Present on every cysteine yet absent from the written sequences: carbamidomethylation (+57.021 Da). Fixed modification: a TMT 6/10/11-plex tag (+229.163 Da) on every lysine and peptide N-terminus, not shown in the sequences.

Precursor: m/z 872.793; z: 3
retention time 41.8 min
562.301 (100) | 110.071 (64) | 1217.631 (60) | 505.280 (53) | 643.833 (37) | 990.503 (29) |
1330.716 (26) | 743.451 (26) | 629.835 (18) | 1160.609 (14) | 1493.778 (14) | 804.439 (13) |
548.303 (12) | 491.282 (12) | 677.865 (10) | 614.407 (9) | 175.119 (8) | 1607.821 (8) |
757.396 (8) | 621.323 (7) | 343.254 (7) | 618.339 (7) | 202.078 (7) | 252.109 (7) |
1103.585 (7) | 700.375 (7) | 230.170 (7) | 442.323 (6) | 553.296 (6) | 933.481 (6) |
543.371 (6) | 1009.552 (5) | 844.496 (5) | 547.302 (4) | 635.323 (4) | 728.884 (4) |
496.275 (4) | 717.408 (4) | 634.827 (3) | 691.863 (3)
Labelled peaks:
175.119 y1 +R
547.302 y5
618.339 y6 +A
717.408 y7 +V
804.439 y8 +S
933.481 y9 +E
990.503 y10 +G
1103.585 y11 +L
1160.609 y12 +G
1217.631 y13 +G
1330.716 y14 +I
1493.778 y15 +Y
1607.821 y16 +N
343.254 b1 +I
442.323 b2 +V
543.371 b3 +T
614.407 b4 +A
743.451 b5 +E
1009.552 b7 +EH
505.280 b7++
562.301 b8++ +N
643.833 b9++ +Y
700.375 b10++ +I
728.884 b11++ +G
757.396 b12++ +G
496.275 b7-H2O++
553.296 b8-H2O++
634.827 b9-H2O++
635.323 b9-NH3++
691.863 b10-NH3++
252.109 internal-HN
110.071 immonium H
230.170 intact tag
Proposed peptides:
* IVTAEEHNYIGGLGESVAGMLAR (confidence 65%)
* IVTAEEHNYLGGLGESVAGMLAR (confidence 35%)
Leucine and isoleucine cannot be told apart here.

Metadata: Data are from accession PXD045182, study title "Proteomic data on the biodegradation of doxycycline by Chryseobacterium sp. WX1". The material is from Chryseobacterium sp. P567. Sample conditions: strain: WX1; material: cells; time: 24 h; medium: doxycycline degradation medium. Proteins were subjected to digestion with trypsin. The instrument was Orbitrap Exploris 480, and the fragmentation method was HCD.